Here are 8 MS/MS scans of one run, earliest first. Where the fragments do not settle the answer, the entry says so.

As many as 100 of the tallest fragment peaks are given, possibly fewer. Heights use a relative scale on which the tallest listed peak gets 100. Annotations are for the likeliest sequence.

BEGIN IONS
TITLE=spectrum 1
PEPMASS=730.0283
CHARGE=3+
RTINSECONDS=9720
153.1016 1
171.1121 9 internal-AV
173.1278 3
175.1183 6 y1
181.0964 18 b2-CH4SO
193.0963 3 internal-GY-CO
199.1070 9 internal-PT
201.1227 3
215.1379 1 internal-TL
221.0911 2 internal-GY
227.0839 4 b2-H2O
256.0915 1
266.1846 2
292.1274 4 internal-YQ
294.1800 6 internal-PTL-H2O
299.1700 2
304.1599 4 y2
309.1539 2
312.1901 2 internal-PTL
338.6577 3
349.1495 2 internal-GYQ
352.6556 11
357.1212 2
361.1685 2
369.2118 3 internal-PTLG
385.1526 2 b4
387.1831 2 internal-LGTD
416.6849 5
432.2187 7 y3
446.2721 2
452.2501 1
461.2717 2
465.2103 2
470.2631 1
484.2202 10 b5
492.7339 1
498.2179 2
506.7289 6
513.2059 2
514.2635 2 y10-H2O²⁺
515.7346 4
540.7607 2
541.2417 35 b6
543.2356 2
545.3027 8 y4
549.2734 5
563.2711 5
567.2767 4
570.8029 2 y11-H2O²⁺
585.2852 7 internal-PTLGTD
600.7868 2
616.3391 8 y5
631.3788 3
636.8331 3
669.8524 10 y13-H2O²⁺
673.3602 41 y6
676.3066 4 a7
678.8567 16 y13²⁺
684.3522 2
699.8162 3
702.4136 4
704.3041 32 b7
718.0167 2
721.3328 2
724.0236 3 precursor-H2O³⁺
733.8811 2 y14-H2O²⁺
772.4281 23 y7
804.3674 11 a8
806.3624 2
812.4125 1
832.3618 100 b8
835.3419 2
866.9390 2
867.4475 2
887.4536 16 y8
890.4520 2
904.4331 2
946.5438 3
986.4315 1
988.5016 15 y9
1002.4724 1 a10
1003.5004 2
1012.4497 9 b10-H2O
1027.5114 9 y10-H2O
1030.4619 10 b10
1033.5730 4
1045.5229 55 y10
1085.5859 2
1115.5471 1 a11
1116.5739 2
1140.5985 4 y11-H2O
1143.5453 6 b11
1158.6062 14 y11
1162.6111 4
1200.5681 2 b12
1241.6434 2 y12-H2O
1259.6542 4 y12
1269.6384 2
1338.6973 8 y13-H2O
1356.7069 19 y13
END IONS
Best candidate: M(+15.99)PS(-18.01)AVGYQPTLGTDVGALQER
P(correct): 75%

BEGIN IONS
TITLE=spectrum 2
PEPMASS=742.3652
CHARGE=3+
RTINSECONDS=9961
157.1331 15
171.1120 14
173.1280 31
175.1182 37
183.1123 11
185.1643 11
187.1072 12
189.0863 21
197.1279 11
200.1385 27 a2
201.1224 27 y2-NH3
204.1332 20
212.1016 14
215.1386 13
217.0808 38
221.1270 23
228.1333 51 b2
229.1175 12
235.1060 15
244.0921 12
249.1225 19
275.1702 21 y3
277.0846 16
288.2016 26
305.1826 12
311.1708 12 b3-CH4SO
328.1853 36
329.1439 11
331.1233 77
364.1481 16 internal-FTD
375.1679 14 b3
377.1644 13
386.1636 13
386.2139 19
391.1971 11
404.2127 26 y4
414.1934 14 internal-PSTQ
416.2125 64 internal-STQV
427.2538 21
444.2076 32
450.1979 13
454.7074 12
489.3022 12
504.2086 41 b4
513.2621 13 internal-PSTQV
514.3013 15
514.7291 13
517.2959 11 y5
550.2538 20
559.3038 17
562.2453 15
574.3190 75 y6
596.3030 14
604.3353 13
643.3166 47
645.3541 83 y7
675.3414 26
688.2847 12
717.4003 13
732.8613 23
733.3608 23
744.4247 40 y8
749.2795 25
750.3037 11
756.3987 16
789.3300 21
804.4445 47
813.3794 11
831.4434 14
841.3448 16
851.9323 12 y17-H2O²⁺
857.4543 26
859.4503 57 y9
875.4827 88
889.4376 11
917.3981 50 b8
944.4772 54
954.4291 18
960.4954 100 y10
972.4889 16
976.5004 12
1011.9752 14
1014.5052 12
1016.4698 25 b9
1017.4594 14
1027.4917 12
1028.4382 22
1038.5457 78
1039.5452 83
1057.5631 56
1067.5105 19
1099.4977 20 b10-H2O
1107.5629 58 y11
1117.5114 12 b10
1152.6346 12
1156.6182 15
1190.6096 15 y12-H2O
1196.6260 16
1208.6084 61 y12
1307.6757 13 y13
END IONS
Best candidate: VQM(+15.99)EPSTQVTFTDVAGIEGAK with an M+1 precursor
P(correct): 99%

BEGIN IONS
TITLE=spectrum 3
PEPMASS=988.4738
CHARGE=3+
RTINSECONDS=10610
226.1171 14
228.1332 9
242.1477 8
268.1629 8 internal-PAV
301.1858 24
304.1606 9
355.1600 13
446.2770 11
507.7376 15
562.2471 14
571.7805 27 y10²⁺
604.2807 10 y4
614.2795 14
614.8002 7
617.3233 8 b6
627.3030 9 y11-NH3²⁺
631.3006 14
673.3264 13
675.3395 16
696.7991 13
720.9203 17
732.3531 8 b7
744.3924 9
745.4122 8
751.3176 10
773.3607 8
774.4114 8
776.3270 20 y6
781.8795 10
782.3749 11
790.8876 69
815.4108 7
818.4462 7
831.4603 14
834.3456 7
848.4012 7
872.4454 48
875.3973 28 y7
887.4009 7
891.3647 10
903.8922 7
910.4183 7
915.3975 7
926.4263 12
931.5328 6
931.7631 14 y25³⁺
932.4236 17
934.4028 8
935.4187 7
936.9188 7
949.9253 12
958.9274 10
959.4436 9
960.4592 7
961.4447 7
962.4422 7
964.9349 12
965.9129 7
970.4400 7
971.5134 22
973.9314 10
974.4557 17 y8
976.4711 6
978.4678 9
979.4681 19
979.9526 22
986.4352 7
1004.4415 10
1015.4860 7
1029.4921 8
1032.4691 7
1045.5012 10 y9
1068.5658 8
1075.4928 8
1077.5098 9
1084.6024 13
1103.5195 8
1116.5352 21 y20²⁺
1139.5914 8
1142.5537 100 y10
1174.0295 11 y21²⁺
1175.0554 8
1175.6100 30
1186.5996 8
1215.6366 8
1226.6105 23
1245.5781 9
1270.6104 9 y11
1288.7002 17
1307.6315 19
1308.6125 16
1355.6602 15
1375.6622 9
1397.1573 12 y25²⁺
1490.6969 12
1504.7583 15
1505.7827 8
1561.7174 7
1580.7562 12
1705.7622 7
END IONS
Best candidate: GIYP(+15.99)AVDPLDSTSTM(+15.99)LQPAVVGDEHYR
P(correct): 30%

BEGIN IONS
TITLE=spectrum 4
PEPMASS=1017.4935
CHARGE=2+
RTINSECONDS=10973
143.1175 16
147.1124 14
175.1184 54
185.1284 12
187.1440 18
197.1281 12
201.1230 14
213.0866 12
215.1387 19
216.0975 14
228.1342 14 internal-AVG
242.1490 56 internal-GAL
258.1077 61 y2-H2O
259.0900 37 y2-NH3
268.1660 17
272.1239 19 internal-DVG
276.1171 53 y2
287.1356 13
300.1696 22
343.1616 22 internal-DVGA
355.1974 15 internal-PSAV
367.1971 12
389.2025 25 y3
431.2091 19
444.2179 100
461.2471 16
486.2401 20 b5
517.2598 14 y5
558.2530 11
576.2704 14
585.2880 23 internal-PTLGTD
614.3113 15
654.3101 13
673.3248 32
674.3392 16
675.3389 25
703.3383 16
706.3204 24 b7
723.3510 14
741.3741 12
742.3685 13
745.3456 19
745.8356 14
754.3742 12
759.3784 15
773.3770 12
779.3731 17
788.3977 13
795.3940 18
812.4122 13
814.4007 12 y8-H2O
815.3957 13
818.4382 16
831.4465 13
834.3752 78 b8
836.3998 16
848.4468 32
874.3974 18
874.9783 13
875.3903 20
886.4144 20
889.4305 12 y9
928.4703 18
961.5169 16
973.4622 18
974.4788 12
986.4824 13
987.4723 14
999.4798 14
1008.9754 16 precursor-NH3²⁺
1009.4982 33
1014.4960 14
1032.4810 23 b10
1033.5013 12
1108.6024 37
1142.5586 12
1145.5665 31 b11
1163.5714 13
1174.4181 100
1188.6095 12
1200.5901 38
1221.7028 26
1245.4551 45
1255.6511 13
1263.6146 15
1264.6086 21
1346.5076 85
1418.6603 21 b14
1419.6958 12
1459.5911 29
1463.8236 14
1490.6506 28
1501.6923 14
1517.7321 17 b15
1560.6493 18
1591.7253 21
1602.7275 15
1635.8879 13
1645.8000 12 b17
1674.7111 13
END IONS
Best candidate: MPSAVGYQPTLGTDVGALQE
P(correct): 90%
Error: -2.5 ppm

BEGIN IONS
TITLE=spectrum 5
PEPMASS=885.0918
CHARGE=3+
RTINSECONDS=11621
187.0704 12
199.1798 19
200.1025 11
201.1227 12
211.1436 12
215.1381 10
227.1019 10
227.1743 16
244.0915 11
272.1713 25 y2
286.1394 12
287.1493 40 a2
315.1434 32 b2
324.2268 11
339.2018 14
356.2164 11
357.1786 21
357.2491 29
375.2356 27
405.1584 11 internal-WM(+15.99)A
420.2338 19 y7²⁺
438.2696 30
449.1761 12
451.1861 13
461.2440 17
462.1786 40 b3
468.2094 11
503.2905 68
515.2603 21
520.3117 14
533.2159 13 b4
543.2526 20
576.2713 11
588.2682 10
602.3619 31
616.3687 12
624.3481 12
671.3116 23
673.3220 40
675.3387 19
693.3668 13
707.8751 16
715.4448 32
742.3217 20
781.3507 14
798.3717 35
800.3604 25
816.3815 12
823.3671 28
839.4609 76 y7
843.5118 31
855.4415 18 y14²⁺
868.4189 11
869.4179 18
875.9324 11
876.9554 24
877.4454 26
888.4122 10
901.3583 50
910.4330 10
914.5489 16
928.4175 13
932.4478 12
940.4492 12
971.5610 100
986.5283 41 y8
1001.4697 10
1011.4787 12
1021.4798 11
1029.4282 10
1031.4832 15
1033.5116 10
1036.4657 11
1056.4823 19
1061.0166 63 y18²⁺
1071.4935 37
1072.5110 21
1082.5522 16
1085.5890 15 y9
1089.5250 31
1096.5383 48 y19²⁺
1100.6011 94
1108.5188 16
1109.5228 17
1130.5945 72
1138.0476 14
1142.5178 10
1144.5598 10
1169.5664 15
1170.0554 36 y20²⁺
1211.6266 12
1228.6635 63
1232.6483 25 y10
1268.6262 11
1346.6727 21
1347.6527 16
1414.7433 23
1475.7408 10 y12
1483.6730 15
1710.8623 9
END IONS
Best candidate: (+57.02)-AWM(+15.99)APADQPHENFVFPEEVLPR
P(correct): 35%

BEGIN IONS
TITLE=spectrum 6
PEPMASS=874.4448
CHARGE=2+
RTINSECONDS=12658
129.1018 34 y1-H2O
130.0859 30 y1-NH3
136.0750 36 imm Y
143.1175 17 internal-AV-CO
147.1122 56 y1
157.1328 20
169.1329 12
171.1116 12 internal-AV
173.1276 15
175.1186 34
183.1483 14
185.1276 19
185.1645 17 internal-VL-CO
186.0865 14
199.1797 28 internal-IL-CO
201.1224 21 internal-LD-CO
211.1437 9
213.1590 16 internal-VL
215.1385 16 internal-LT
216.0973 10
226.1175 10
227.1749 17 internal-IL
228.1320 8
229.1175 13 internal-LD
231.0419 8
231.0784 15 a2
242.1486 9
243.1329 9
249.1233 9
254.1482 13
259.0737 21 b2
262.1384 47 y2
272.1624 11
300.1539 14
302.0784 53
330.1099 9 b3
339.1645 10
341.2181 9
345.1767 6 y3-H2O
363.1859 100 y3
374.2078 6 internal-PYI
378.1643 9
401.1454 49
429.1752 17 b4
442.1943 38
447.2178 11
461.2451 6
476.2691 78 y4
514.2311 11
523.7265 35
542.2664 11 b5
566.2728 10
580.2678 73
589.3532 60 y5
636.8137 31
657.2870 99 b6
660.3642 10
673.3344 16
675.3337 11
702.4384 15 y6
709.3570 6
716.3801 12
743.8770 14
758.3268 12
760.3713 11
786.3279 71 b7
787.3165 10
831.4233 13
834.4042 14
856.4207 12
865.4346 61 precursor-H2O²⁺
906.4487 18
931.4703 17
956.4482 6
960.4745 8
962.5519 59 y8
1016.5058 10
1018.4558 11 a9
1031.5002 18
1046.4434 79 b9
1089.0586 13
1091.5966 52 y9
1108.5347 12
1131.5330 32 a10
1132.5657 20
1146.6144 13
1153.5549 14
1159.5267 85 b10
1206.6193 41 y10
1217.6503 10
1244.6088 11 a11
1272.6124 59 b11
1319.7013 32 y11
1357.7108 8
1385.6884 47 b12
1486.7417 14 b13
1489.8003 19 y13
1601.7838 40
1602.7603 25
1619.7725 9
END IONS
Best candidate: M(+15.99)E(-18.01)AVLDEPYILLTDK
P(correct): 90%
Error: +0.0 ppm

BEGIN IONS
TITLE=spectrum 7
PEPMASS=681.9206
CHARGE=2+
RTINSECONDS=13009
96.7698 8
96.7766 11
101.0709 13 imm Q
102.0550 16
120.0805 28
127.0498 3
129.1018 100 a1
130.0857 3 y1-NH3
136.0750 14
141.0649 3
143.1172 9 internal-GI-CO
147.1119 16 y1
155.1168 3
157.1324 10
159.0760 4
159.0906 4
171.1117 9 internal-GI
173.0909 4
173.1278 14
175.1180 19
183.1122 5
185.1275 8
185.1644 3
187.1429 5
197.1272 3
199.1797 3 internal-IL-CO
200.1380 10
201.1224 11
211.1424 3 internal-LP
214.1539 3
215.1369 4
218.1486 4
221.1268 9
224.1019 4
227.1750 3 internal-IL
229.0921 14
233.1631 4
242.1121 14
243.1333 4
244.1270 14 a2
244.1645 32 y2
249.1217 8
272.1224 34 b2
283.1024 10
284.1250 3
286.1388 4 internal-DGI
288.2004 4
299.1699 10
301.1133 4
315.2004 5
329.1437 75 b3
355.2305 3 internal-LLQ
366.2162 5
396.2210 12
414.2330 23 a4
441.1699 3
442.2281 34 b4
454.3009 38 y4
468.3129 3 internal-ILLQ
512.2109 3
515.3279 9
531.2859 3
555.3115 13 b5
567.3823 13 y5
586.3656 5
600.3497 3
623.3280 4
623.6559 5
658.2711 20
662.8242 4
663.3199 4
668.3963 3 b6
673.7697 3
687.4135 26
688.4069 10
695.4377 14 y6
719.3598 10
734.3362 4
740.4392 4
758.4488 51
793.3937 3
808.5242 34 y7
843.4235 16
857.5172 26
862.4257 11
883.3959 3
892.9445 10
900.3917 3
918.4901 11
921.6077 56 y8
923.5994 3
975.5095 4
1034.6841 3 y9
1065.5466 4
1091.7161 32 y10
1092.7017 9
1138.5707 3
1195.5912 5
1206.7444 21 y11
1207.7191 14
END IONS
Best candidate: (+57.02)-VDGILLQLPLPK
P(correct): 85%
Error: -1.2 ppm

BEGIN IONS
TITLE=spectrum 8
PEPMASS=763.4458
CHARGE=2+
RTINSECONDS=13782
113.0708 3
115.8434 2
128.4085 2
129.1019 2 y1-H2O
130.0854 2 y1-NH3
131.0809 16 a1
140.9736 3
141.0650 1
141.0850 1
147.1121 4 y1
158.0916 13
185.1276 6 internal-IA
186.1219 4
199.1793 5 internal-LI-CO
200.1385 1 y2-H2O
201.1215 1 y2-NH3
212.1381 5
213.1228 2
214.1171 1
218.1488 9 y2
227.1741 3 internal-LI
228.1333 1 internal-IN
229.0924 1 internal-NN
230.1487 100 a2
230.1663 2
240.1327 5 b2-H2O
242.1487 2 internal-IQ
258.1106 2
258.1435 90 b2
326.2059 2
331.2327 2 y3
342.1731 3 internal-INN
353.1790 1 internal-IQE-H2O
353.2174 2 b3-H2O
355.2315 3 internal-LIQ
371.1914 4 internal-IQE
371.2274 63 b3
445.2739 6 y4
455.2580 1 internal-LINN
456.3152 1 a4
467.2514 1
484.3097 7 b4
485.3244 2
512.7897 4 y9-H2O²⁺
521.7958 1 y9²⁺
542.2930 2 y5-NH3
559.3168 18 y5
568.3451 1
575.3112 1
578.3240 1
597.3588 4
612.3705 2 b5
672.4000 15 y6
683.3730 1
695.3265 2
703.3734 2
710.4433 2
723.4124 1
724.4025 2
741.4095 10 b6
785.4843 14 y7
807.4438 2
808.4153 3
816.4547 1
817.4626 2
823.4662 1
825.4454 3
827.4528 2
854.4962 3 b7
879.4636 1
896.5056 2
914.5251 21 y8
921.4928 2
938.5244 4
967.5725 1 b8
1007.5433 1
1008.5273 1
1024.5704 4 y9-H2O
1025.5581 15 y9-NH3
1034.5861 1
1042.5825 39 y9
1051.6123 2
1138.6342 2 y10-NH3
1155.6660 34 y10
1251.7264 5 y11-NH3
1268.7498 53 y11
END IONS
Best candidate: (+57.02)-TVLIQELINNIAK
P(correct): 65%

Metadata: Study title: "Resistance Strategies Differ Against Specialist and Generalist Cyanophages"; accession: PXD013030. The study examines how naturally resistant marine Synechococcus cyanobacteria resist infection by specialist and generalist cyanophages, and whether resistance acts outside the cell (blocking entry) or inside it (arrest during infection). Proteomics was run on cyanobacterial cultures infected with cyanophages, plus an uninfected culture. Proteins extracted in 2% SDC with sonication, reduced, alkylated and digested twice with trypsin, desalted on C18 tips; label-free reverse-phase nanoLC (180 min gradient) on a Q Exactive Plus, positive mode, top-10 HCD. Conditions of this sample: organism: Synechococcus; treatment: cyanophage infection. The digestion used trypsin. The experiment used HCD for fragmentation.